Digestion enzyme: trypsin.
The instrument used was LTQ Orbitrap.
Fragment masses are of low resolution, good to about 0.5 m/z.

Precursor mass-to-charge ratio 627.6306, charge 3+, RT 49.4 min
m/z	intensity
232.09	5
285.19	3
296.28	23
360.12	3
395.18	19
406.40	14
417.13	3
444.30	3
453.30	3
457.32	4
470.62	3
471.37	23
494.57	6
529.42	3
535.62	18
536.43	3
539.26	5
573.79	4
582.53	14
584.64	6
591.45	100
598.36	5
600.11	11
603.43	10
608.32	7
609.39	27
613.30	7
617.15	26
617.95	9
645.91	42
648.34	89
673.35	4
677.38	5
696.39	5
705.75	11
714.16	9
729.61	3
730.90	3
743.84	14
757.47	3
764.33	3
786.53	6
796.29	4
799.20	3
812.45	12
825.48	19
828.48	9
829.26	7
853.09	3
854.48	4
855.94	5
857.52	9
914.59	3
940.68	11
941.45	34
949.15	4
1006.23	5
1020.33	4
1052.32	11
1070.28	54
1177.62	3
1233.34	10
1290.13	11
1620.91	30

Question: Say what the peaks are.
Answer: y5 at 591.45 | y6 at 648.34 | b13 at 1070.28 | b15²⁺ at 645.91 | b12 at 941.45 | b14²⁺ at 617.15 | y5²⁺ at 296.28 | b12²⁺ or b6 at 471.37 | y3 at 395.18 | b18²⁺ or y17-H2O²⁺ at 825.48 | b13²⁺ at 535.62 | b17²⁺ at 743.84 | y8 at 940.68 | b13-H2O at 1052.32 | y14²⁺ at 705.75 | b14 at 1233.34 | b9 at 714.16 | b11 at 828.48 | b14-H2O²⁺ at 608.32 | y13²⁺ at 677.38 | b9-H2O at 696.39 | y2 at 232.09 | y16²⁺ at 799.20 | b6-H2O at 453.30 | b4 at 285.19

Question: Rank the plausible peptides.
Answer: AAAAGEGGEGGIEYGPVYGR [0.99]